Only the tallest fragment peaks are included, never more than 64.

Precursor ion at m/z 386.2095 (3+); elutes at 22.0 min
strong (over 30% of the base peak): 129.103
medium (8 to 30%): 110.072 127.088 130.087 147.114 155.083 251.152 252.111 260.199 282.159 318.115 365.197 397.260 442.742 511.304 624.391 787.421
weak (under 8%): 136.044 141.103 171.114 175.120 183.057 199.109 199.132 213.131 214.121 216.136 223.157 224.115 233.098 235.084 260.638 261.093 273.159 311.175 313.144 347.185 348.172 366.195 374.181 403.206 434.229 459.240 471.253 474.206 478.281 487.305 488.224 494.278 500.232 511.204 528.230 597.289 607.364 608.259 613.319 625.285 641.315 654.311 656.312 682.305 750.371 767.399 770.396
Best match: SKGPM[Dioxidation]LNHLK
Reliability: 90%
Next best: nothing close
Chemical formula: C49H85N15O15S
Share of listed intensity explained: 62%
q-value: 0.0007
Observed mass: 1155.607 Da
Residues whose order the peaks leave open: S1-K2
Matched peaks:
110.072	immonium H
129.103	y1-H2O
130.087	y1-NH3
147.114	y1
199.109	b2-NH3
199.132	y3²⁺
216.136	b2
260.199	y2
273.159	b3
318.115	internal GPM[Dioxidation]
365.197	internal LNH
374.181	internal PM[Dioxidation]L
397.260	y3
434.229	y7-NH3²⁺
442.742	y7²⁺
471.253	y8²⁺
478.281	internal LNHL
488.224	internal PM[Dioxidation]LN
494.278	y4-NH3
511.304	y4
528.230	internal M[Dioxidation]LNH
607.364	y5-NH3
624.391	y5
625.285	internal PM[Dioxidation]LNH
770.396	y6-NH3
787.421	y6

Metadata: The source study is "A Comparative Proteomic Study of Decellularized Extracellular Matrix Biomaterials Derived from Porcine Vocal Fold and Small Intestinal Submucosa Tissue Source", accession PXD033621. The sample under study is from Sus scrofa. The sample: material: small intestinal submucosa; treatment: decellularized (commercial). The protease here was trypsin. Run on Orbitrap Fusion.